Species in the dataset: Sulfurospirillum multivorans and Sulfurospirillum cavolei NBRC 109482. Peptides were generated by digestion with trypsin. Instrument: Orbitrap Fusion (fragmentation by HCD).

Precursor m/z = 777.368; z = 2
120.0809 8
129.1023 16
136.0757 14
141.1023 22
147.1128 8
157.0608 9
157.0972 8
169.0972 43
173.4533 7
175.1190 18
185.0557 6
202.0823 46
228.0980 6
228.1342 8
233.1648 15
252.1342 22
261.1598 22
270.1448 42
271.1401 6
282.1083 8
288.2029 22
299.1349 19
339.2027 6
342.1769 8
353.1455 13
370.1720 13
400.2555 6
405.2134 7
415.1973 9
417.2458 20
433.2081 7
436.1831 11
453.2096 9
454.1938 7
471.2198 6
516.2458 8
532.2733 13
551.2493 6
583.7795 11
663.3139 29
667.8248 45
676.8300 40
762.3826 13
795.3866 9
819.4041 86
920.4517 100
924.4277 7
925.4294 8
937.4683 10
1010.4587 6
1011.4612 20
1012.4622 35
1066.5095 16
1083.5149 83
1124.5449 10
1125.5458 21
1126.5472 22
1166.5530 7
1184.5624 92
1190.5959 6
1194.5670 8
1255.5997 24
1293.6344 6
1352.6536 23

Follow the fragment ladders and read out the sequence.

Neutral precursor mass: 1552.721 Da, from m/z 777.368 at charge 2+.

y series (read from the C-terminus; start 19.018, water plus a proton):
y1 175.1190: +156.1012 = R
y2 288.2029: +113.0839 = L/I
y3 417.2458: +129.0429 = E
y4 532.2733: +115.0275 = D
y5 663.3139: +131.0406 = M
y6 762.3826: +99.0687 = V
y7 819.4041: +57.0215 = G
y8 920.4517: +101.0476 = T
y9 1083.5149: +163.0632 = Y
y10 1184.5624: +101.0475 = T
y11 1255.5997: +71.0373 = A
y12 1352.6536: +97.0539 = P
Remaining mass between the last y ion and MH+: 201.08 = possibly N + S

b-ion series, N-terminus onward, starting at 1.007 (a proton):
b2 202.0823: +201.0750 = possibly N + S
b3 299.1349: +97.0526 = P
b4 370.1720: +71.0371 = A
b5 471.2198: +101.0478 = T

From these steps alone: {201.0750}PATYTGVMDELR. Any L could be I.

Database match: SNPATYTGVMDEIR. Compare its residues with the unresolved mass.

201.0750: SN, 201.075 by calculation
Calculated mass 1552.719 Da; observed 1552.721 Da.

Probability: 99%
Peaks accounted for: 129.1023 is internal GV-CO; 136.0757 is Imm-Y; 141.1023 is internal PA-CO; 157.0972 is internal GV; 169.0972 is internal PA; 175.1190 is y1; 185.0557 is b2-NH3; 202.0823 is b2; 252.1342 is internal PAT-H2O; 270.1448 is internal PAT; 271.1401 is a3; 282.1083 is b3-NH3; 288.2029 is y2; 299.1349 is b3; 342.1769 is a4; 353.1455 is b4-NH3; 370.1720 is b4; 417.2458 is y3; 433.2081 is internal PATY; 453.2096 is b5-H2O; 454.1938 is b5-NH3; 471.2198 is b5; 532.2733 is y4; 583.7795 is y10-H2O++; 663.3139 is y5; 667.8248 is y12-H2O++; 676.8300 is y12++; 762.3826 is y6; 819.4041 is y7; 920.4517 is y8; 1083.5149 is y9; 1166.5530 is y10-H2O; 1184.5624 is y10; 1255.5997 is y11; 1352.6536 is y12